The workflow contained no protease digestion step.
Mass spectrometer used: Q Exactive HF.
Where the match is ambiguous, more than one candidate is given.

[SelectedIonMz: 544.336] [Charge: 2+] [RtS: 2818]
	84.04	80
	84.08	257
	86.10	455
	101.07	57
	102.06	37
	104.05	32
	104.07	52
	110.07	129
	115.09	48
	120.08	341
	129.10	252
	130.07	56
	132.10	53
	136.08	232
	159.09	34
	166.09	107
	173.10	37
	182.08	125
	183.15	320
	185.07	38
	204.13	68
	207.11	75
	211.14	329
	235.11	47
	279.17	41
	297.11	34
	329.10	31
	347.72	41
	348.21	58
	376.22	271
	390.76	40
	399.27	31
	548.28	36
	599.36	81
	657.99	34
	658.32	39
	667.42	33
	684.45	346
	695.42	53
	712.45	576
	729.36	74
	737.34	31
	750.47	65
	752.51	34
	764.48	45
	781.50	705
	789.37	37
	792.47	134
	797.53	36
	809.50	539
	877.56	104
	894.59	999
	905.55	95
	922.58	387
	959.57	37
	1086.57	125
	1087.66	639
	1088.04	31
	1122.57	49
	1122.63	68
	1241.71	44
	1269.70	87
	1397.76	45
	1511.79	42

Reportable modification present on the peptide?
No, none to report.

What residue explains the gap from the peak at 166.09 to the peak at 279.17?
Peak-to-peak difference 113.08; matches leucine or isoleucine (L/I), residue mass 113.08.

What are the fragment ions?
84.08: imm. K-NH3; 86.10: imm. L/I; 120.08: imm. F; 166.09: y1; 279.17: y2; 347.72: b6-H2O(2+); 348.21: b6-NH3(2+); 376.22: y3; 599.36: b5; 684.45: a6; 695.42: b6-NH3; 712.45: b6; 781.50: a7; 792.47: b7-NH3; 809.50: b7; 894.59: a8; 905.55: b8-NH3; 922.58: b8; 1087.66: precursor

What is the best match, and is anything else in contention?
{"RVKTNLPIF": 0.99}